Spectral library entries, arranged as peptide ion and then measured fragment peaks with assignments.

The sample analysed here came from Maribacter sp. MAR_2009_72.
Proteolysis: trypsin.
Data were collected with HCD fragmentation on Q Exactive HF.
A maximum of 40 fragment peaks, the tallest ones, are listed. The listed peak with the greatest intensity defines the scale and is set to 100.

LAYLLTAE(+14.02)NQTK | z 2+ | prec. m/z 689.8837
104.0530 ... 12, 129.1024 ... 36 y1-H2O, 136.0757 ... 100 Y immonium, 147.1128 ... 15 y1, 157.1336 ... 18 a2, 159.0916 ... 12
175.1191 ... 12, 185.1286 ... 27 b2, 185.1649 ... 67, 213.1596 ... 44, 215.1391 ... 12 int. LT, 228.1347 ... 12
249.1600 ... 23 int. YL-CO, 260.1392 ... 18, 277.1547 ... 21 int. YL, 288.1349 ... 13, 288.2025 ... 13, 303.1705 ... 15
342.2025 ... 30, 348.1921 ... 69 b3, 362.2040 ... 10, 422.7429 ... 11, 461.2769 ... 15 b4, 490.2631 ... 14 y4
575.3535 ... 12, 633.3207 ... 15 y5, 704.3575 ... 30 y6, 726.4506 ... 40, 750.3449 ... 18, 797.4890 ... 41
805.4040 ... 67 y7, 844.4781 ... 32, 861.3729 ... 13, 878.4008 ... 19, 918.4888 ... 54 y8, 925.5836 ... 37
1031.5718 ... 19 y9, 1038.6681 ... 11, 1165.5314 ... 19, 1167.7371 ... 11
Chance of being right: 90%

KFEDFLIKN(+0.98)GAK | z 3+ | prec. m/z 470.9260
120.0807 ... 54 F immonium, 129.1021 ... 100 y1-H2O, 130.0861 ... 21 y1-NH3, 136.0756 ... 6, 147.1124 ... 23 y1, 173.1286 ... 11
175.1189 ... 50, 233.1647 ... 5, 249.1230 ... 13 int. FE-CO, 267.1483 ... 6, 268.1517 ... 16, 275.1707 ... 30 y3
277.1178 ... 8 int. FE, 296.1464 ... 9, 305.1613 ... 6, 306.1638 ... 9, 372.1867 ... 17 y4-H2O, 376.1858 ... 6 int. DFL
390.1980 ... 53 y4, 392.1440 ... 18 int. FED, 435.2207 ... 13, 446.2710 ... 11 y8++, 453.2311 ... 17, 456.7660 ... 8
465.2489 ... 17 parent-NH3+++, 500.2833 ... 8, 503.2096 ... 7 b4-NH3, 518.2935 ... 29 y5, 520.2368 ... 13 b4, 568.3005 ... 6 y10++
631.3759 ... 23 y6, 641.8343 ... 19 y11++, 650.2809 ... 10 b5-NH3, 667.3062 ... 14 b5, 699.3441 ... 7, 741.4497 ... 5
744.4574 ... 8 y7, 780.3866 ... 13 b6, 893.4830 ... 8 b7, 1006.5485 ... 8 y9
Chance of being right: 99%

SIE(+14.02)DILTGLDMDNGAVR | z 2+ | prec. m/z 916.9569
127.6103 ... 4, 129.1025 ... 5, 136.0759 ... 7, 173.1286 ... 30 a2, 175.1190 ... 14 y1, 201.1235 ... 27 b2
227.0660 ... 4, 229.1179 ... 5 int. DI, 241.0818 ... 5 int. E(+14.02)D-H2O, 259.0926 ... 31 int. E(+14.02)D, 261.1579 ... 4, 326.1718 ... 5 b3-H2O
344.1820 ... 15 b3, 354.1678 ... 5 int. IE(+14.02)D-H2O, 372.1766 ... 20 int. IE(+14.02)D, 402.2473 ... 5 y4, 411.2250 ... 5, 441.1978 ... 22 b4-H2O
459.2084 ... 48 b4, 485.2618 ... 5 int. IE(+14.02)DI, 516.2899 ... 34 y5, 526.2902 ... 5, 527.2746 ... 6, 544.2984 ... 11 a5
554.2822 ... 17 b5-H2O, 572.2935 ... 15 b5, 631.3141 ... 10 y6, 762.3563 ... 34 y7, 825.4346 ... 4 b8-H2O, 877.3828 ... 38 y8
990.4682 ... 21 y9, 1047.4894 ... 88 y10, 1130.5266 ... 5 y11-H2O, 1131.5142 ... 4 y11-NH3, 1148.5365 ... 100 y11, 1243.6123 ... 10 y12-H2O
1261.6212 ... 78 y12, 1374.7046 ... 11 y13, 1489.7351 ... 13 y14, 1632.7859 ... 4 y15
Chance of being right: 90%